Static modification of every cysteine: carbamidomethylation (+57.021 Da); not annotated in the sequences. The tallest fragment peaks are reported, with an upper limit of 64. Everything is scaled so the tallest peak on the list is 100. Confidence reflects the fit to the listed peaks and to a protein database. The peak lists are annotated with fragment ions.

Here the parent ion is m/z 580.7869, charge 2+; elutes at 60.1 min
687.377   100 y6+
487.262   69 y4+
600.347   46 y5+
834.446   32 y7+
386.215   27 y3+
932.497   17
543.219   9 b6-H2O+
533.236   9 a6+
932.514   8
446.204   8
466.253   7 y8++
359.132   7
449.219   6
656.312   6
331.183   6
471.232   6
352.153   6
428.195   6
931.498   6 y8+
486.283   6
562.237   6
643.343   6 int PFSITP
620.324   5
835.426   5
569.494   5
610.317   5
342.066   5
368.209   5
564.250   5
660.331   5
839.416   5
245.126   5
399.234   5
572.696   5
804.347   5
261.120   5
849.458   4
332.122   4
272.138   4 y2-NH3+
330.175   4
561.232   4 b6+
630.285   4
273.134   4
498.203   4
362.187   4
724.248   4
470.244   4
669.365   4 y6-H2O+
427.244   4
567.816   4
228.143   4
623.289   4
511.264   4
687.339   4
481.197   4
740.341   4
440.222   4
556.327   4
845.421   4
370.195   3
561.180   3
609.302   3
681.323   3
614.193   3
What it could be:
1. DGGPFSITPNR (99%)
Modifications: none
Molecular formula: C50H77N15O17
Theoretical neutral mass: 1159.5622 Da
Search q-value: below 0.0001
Organism: Schizosaccharomyces pombe

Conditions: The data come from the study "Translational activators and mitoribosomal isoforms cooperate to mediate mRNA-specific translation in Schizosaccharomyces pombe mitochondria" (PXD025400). organism=Schizosaccharomyces pombe 927. Proteins were proteolysed with trypsin. The peptides were measured on timsTOF Pro.